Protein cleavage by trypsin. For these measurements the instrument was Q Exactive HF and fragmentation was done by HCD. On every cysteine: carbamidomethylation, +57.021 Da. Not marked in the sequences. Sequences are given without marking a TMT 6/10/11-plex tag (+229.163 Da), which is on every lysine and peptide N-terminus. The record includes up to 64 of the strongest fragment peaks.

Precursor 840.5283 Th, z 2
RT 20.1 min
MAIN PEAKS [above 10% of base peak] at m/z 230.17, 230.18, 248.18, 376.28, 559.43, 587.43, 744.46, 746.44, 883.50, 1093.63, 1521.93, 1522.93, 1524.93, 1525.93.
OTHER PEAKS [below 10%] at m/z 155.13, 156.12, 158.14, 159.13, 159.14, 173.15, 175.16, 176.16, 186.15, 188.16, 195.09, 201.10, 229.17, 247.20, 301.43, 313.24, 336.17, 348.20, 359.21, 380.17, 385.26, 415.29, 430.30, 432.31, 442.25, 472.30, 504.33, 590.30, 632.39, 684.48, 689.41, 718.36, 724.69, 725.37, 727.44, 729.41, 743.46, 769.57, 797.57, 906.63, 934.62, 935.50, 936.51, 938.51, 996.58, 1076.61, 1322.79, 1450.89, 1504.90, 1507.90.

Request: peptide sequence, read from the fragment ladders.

The precursor is at m/z 840.5283, its charge is 2+, and its neutral mass is 1679.042 Da.

y ions in order from the C-terminus, measured from water plus a proton (19.018):
y1 376.28: +357.26 = K(+229.16)
y2 504.33: +128.05 = Q
y3 632.39: +128.06 = Q
y4 689.41: +57.02 = G
y5 746.44: +57.03 = G
y6 883.50: +137.06 = H
y7 996.58: +113.08 = L/I
y8 1093.63: +97.05 = P
From: last y ion; to: whole peptide (MH+); difference: 586.42 = K(+229.16) with the terminal +229.16

Reading the b ions from the N-terminus, with a proton (1.007) as the start:
b1 587.43: +586.42 = K(+229.16) with the terminal +229.16
b2 684.48: +97.05 = P
b3 797.57: +113.09 = L/I
b4 934.62: +137.05 = H

Peptide matched to the spectrum: KPLHGGQQK, computed mass 1679.045 Da. Caveat: nothing in these steps tells L from I.

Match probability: 99%
Peak identities: 230.17 = intact tag | 348.20 = internal-PLH | 376.28 = y1 | 380.17 = internal-HGGQ | 442.25 = y6²⁺ | 504.33 = y2 | 559.43 = a1 | 587.43 = b1 | 590.30 = internal-PLHGGQ | 632.39 = y3 | 684.48 = b2 | 689.41 = y4 | 729.41 = y5-NH3 | 746.44 = y5 | 769.57 = a3 | 797.57 = b3 | 883.50 = y6 | 906.63 = a4 | 934.62 = b4 | 996.58 = y7 | 1076.61 = y8-NH3 | 1093.63 = y8